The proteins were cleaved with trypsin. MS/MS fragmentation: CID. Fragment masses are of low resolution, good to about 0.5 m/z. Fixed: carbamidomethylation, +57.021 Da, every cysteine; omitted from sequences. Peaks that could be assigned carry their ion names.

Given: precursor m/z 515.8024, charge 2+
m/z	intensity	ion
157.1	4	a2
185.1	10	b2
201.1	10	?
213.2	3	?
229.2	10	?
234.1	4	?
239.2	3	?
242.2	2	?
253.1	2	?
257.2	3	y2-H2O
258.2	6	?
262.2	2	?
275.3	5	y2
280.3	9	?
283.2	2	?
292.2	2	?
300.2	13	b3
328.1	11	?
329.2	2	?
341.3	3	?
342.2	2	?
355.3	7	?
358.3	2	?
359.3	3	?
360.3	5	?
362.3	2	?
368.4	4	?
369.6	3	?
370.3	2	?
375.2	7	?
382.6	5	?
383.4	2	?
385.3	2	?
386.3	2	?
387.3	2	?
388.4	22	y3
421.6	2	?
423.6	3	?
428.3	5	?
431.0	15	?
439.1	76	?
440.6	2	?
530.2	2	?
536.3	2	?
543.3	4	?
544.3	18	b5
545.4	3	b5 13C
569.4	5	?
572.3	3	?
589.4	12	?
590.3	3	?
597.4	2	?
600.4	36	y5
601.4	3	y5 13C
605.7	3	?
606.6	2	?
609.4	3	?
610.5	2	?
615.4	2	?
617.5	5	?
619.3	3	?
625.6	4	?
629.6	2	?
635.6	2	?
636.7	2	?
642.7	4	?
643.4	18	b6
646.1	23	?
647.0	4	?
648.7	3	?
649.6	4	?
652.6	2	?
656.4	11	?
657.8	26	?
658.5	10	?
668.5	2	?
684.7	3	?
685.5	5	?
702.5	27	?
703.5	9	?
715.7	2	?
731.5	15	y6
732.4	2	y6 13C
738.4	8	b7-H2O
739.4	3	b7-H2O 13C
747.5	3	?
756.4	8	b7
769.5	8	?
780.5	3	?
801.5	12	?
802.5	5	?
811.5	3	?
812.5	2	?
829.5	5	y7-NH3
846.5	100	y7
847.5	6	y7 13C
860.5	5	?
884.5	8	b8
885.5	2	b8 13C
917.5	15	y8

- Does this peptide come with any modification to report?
  No, none to report.

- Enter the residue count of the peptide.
  Residue count: 9.

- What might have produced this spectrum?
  {"LADMLVLQK": "99%"}

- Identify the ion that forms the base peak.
  m/z 846.5 is y7: the last 7 residues (DMLVLQK), charge 1+.

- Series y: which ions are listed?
  y2, y3, y5, y6, y7 and y8.

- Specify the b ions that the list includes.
  b2, b3, b5, b6, b7 and b8.

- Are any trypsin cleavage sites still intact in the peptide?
  None.